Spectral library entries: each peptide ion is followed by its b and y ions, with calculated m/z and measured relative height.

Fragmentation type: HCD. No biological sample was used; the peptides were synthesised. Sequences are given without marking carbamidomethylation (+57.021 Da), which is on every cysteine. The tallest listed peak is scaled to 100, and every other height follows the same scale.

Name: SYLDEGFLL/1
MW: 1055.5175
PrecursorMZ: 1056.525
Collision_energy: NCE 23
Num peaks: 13
245.186 3 y2
251.103 4 b2
364.187 4 b3
392.254 1 y3
449.276 2 y4
479.214 11 b4
578.318 10 y5
608.256 17 b5
665.278 26 b6
693.345 11 y6
806.429 12 y7
812.346 100 b7
925.430 87 b8

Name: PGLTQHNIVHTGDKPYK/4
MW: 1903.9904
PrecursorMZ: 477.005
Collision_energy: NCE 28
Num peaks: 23
147.113 28 y1
155.081 16 b2
268.166 13 b3
317.669 22 b6 2+
366.533 15 b10 3+
374.690 38 b7 2+
400.216 10 b11 3+
404.714 21 y7 2+
407.229 18 y3
431.233 13 b8 2+
457.565 16 b13 3+
470.249 14 y12 3+
473.243 100 y8 2+
480.767 12 b9 2+
497.272 21 b5
522.777 14 y9 2+
546.618 15 y14 3+
549.296 16 b10 2+
586.969 21 b16 3+
603.320 64 y16 3+
636.341 36 y11 2+
707.372 20 y6
808.420 18 y7

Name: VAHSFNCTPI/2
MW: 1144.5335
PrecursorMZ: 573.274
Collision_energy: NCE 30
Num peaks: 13
132.102 1 y1
171.113 3 b2
229.155 100 y2
308.172 6 b3
328.661 1 b6 2+
330.202 3 y3
395.204 3 b4
408.677 1 b7 2+
459.200 1 b8 2+
542.272 3 b5
656.315 10 b6
816.346 7 b7
917.393 16 b8

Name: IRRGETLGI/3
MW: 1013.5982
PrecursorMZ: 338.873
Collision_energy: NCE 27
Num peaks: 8
132.102 19 y1
189.123 9 y2
213.650 1 b3 2+
306.682 14 b5 2+
357.206 40 b6 2+
413.748 16 b7 2+
442.259 100 b8 2+
713.405 2 b6

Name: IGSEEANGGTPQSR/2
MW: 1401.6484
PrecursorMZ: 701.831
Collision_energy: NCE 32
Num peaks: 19
171.113 13 b2
175.119 8 y1
258.145 14 b3
262.151 13 y2
387.187 7 b4
390.210 4 y3
487.262 92 y4
516.230 8 b5
573.263 2 y11 2+
587.267 8 b6
588.310 12 y5
645.331 27 y6
702.353 100 y7
816.396 89 y8
887.433 89 y9
1016.476 39 y10
1145.518 9 y11
1232.550 9 y12
1289.572 18 y13

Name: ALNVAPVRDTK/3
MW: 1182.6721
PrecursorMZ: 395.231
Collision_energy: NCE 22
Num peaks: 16
147.113 3 y1
185.128 25 b2
248.160 10 y2
299.171 6 b3
358.208 17 y6 2+
393.727 32 y7 2+
398.240 1 b4
443.261 20 y8 2+
500.283 100 y9 2+
519.289 1 y4
519.291 1 b10 2+
556.825 8 y10 2+
618.357 1 y5
715.410 33 y6
786.447 30 y7
885.515 1 y8

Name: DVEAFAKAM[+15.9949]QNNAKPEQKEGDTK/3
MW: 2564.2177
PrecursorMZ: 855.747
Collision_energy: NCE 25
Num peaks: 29
147.113 8 y1
215.103 30 b2
248.160 72 y2
344.145 39 b3
415.182 51 b4
420.209 14 y4
516.254 17 y9 2+
549.251 13 y5
562.251 22 b5
580.301 18 y10 2+
615.820 8 y11 2+
633.288 18 b6
703.822 29 b13 2+
729.863 6 y13 2+
805.405 11 y7
832.420 7 b8
867.410 16 y15 2+
902.928 49 y16 2+
966.976 43 y17 2+
979.455 8 b9
1002.494 56 y18 2+
1008.994 9 b18 2+
1031.500 100 y9
1073.515 9 b19 2+
1076.029 41 y19 2+
1111.547 28 y20 2+
1159.540 74 b21 2+
1176.068 34 y21 2+
1406.637 7 b13